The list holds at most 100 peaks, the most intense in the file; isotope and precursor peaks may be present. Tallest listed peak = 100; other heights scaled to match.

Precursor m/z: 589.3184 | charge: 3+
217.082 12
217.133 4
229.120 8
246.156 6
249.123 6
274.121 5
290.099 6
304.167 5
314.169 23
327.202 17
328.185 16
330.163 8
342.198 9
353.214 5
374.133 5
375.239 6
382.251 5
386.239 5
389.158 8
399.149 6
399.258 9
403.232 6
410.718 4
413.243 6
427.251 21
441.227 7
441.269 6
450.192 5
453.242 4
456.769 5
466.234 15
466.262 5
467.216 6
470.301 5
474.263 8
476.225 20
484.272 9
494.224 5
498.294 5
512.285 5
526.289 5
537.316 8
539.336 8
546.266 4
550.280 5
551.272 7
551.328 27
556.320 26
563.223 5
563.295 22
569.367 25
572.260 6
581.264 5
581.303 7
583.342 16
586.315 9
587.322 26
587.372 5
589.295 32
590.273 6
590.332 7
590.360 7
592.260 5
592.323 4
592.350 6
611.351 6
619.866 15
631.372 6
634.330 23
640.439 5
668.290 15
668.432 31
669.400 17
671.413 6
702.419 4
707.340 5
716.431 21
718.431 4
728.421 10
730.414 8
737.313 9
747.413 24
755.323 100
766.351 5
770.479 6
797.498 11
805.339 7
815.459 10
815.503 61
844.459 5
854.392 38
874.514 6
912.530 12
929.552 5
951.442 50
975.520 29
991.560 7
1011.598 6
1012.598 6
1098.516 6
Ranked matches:
1) LKVEVVFPVSSDSMTK (0.99)
Mods: none; Molecular formula: C79H132N18O25S; Theoretical neutral mass: 1764.9332 Da; Explained intensity: 36%; Bonds covered: 9 of 15; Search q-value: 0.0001; Measured neutral mass: 1764.933 Da; Order not shown by the fragments: L1-E4, S13-K16
Fragment ions:
290.099  internal-SSD
328.185  internal-VEV
466.234  y(4)+
467.216  y(9)-H2O++
470.301  b(4)+
476.225  y(9)++
569.367  b(5)+
581.264  y(5)+
640.439  a(6)+
668.290  y(6)+
668.432  b(6)+
737.313  y(7)-H2O+
755.323  y(7)+
797.498  b(7)-H2O+
815.503  b(7)+
854.392  y(8)+
951.442  y(9)+
1098.516  y(10)+

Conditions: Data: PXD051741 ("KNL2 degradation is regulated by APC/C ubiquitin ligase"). Sample organism: Arabidopsis thaliana. Sample conditions: extract: IgG bead affinity purification, in-gel tryptic digest. Digestion enzyme: trypsin. Instrument: maXis.